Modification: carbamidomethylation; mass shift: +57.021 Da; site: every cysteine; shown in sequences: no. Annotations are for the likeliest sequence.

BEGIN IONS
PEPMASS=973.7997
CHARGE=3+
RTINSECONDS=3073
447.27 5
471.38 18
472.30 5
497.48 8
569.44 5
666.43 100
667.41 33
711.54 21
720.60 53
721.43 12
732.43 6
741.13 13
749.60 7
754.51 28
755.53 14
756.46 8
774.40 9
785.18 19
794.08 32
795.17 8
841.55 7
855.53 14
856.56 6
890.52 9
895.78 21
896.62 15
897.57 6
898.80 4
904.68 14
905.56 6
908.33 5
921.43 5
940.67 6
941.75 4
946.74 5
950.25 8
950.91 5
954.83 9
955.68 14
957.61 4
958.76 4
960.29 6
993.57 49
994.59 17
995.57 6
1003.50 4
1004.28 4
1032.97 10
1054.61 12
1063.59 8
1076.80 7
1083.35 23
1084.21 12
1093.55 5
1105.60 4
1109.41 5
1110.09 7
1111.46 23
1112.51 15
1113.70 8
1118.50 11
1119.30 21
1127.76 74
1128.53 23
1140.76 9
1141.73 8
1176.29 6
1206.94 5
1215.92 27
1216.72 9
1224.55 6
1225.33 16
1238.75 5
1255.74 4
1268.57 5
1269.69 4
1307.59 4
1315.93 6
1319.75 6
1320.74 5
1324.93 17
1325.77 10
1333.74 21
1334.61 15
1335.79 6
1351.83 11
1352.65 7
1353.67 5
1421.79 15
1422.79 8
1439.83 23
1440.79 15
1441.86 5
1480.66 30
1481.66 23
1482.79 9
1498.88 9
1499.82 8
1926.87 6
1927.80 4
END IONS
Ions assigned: nothing assigned
Hits: unassigned
Observed mass: 2918.377 Da

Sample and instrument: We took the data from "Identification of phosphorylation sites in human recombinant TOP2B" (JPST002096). Taxon: Homo sapiens. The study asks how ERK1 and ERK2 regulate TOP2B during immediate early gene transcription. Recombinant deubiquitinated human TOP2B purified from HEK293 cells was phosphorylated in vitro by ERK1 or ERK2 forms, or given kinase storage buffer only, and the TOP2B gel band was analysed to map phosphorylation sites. Conditions of this sample: strain: HEK293 (protein source); material: recombinant deubiquitinated TOP2B protein, gel band; method: nano C18 LC-MS/MS, LTQ-Orbitrap Velos Pro, CID top-10. For digestion, trypsin was used. Peptide fragmentation: CID. Expect fragment mass errors of up to 0.5 m/z.